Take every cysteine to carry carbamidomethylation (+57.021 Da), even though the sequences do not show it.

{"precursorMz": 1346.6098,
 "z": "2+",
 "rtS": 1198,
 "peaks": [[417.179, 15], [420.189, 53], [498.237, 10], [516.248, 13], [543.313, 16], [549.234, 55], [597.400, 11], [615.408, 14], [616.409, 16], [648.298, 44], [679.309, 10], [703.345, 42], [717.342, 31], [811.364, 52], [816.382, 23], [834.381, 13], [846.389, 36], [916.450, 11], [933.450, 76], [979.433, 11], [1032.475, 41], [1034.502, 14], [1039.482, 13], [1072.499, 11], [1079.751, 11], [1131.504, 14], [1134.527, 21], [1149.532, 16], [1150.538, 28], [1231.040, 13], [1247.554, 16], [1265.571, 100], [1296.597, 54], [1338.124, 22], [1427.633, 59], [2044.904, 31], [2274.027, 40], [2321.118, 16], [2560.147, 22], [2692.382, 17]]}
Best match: QVTLTCMVTDFMPEDIYVEWTN
Est. probability: 98%
PTMs: only the fixed ones
Precursor error: +5.3 ppm
Share of listed intensity explained: 69%
Termini: one end was not made by the enzyme
Residues whose order the peaks leave open: Q1-T5, P13-E14, D15-I16, W20-T21
What each peak is: 1265.571 -> y10, 933.450 -> b8, 1427.633 -> b12, 549.234 -> y4, 1296.597 -> b11, 420.189 -> y3, 811.364 -> y6, 648.298 -> y5, 703.345 -> b6, 2044.904 -> b17, 717.342 -> internal-PEDIYV, 816.382 -> b7-H2O, 2560.147 -> b21, 543.313 -> b5, 1149.532 -> b10, 1247.554 -> y10-H2O, 417.179 -> internal-EWT, 1131.504 -> b10-H2O, 1034.502 -> b9, 834.381 -> b7, 1039.482 -> y8, 516.248 -> internal-VEWT

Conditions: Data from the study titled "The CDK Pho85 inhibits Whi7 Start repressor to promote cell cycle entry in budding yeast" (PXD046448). Source species: Saccharomyces cerevisiae. Sample conditions: genotype: wild type. For digestion, trypsin was used.